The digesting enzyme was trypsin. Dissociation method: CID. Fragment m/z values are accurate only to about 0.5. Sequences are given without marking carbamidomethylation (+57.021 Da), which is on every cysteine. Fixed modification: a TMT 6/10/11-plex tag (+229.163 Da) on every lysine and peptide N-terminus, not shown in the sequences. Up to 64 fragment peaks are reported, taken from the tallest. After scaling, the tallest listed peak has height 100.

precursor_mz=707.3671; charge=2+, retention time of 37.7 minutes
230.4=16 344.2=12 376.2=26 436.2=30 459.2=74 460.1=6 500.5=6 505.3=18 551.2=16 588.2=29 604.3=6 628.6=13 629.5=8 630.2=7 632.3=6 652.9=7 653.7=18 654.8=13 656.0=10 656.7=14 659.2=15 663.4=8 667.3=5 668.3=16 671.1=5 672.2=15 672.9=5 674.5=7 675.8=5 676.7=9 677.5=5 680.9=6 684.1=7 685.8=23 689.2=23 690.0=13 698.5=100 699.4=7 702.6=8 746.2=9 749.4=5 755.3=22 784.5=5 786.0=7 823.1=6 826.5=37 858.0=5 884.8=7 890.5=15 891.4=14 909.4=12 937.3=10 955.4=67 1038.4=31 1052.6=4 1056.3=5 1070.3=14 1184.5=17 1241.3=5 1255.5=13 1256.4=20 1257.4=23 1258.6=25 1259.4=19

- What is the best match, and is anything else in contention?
  NDEASYEK (0.99)

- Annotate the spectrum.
  b(1)+ 344.2, y(1)+ 376.2, b(2)+ 459.2, b(2)+ 13C 460.1, y(2)+ 505.3, b(3)+ 588.2, b(4)+ 659.2, y(3)+ 668.3, p-H2O++ 698.5, b(5)+ 746.2, y(4)+ 755.3, y(5)+ 826.5, b(6)+ 909.4, y(6)+ 955.4, b(7)+ 1038.4, y(7)-H2O+ 1052.6, y(7)+ 1070.3

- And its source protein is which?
  Enhancer of polycomb homolog 1 (Epc1, Q8C9X6), residues 226 to 233 (shared; other genes: 1).

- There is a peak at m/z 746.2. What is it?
  m/z 746.2 = b(5)+; the first 5 residues (NDEAS), charge 1+.

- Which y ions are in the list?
  y1, y2, y3, y4, y5, y6 and y7.

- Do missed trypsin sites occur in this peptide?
  No.